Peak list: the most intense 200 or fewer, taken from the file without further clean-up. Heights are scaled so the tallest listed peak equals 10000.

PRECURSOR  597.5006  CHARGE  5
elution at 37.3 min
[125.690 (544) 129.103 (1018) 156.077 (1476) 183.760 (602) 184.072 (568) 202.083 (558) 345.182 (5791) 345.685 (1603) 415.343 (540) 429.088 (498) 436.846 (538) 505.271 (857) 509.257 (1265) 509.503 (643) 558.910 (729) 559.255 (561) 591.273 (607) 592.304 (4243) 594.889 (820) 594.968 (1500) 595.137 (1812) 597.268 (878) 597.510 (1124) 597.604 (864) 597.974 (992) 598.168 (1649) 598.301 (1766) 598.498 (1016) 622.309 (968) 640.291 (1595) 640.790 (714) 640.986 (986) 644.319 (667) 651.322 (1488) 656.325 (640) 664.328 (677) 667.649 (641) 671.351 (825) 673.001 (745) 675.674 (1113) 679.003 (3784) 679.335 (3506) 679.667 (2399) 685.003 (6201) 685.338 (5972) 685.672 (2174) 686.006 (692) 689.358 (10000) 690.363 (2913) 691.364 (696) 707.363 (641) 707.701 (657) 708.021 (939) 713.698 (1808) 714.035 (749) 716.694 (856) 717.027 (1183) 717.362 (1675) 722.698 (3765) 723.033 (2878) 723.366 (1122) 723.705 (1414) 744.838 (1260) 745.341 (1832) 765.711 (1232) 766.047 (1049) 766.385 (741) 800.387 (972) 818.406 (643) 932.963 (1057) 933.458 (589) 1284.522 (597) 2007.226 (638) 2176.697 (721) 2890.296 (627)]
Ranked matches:
1. DYKDRRNESDKKSIESTIEPSSRTAA (very likely, 90%)
Modifications: none
Calculated mass: 2982.4643 Da
Precursor mass error: +0.8 ppm
Cleavages seen: 8 of 25
Protein's organism: Trichoplusia ni
Measured neutral mass: 2982.467 Da
Annotated peaks:
345.182: y7++
345.685: y7++ 13C
505.271: y5
592.304: y6
622.309: b15+++
640.291: b10++
640.790: b10++ 13C
651.322: b16+++
671.351: y7-H2O
685.003: b17+++
685.338: b17+++ 13C
685.672: b17+++ 13C2
686.006: b17+++ 13C3
689.358: y7
690.363: y7 13C
691.364: y7 13C2
722.698: b18+++
723.033: b18+++ 13C
723.366: b18+++ 13C2
723.705: b18+++ 13C3
765.711: b19+++
766.047: b19+++ 13C
766.385: b19+++ 13C2
800.387: y8-H2O
818.406: y8
932.963: b15++
933.458: b15++ 13C

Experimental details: Species sampled: Trichoplusia ni. Protein digestion was performed with Asp-N. Instrument: Orbitrap Exploris 480 (fragmentation by HCD).